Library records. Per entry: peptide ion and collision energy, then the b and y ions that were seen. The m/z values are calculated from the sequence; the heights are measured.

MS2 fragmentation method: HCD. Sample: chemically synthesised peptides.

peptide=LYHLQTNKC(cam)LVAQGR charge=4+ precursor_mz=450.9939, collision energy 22
175.119 1 y1
180.603 2 y3++
207.610 2 b3++
216.122 8 y4++
232.140 10 y2
265.656 1 y5++
328.182 2 b5++
360.199 29 y3
386.862 3 b9+++
402.213 2 y7++
414.214 7 b3
424.557 6 b10+++
431.236 100 y4
457.580 5 b11+++
466.261 1 y8++
481.259 2 b12+++
508.940 4 y13+++
523.282 2 y9++
527.298 2 b4
530.305 9 y5
563.295 18 y14+++
573.806 4 y10++
579.790 19 b9++
636.332 47 b10++
637.835 2 y11++
655.356 3 b5
685.866 10 b11++
721.385 3 b12++
870.447 2 b7
998.542 2 b8

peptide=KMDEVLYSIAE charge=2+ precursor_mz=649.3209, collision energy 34
148.060 73 y1
219.098 100 y2
260.143 1 b2
332.182 4 y3
358.686 2 b6++
375.170 4 b3
419.214 3 y4
440.218 3 b7++
483.734 6 b8++
504.212 5 b4
603.281 22 b5
716.365 35 b6
879.428 16 b7
966.460 31 b8
1079.544 8 b9
1150.581 2 b10

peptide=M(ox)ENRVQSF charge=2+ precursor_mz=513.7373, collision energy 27
166.086 49 y1
253.118 91 y2
277.085 11 b2
323.652 6 b5++
381.177 6 y3
387.682 37 b6++
391.128 2 b3
431.198 31 b7++
547.229 12 b4
636.346 6 y5
646.298 39 b5
750.389 29 y6
774.356 100 b6
861.388 22 b7
879.432 13 y7

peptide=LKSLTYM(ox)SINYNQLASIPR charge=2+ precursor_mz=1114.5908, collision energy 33
175.119 16 y1
242.186 32 b2
272.172 77 y2
329.218 27 b3
385.256 17 y3
442.302 6 b4
472.288 35 y4
543.325 38 y5
656.409 20 y6
706.413 11 b6
784.468 15 y7
843.419 4 y14++
853.449 6 b7
898.510 35 y8
1053.565 5 b9
1058.049 5 y18++
1061.574 43 y9
1175.617 100 y10
1288.701 41 y11
1375.733 84 y12
1522.768 20 y13
1685.857 18 b14
1786.879 14 y15

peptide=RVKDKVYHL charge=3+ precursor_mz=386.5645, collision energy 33
132.102 61 y1
250.153 28 b4++
256.177 32 b2
269.161 100 y2
314.200 31 b5++
330.197 6 y5++
363.735 16 b6++
384.272 36 b3
432.224 46 y3
445.266 9 b7++
499.299 83 b4
513.796 67 b8++
531.293 32 y4
627.394 24 b5
659.388 9 y5
726.462 10 b6
774.414 4 y6
889.525 11 b7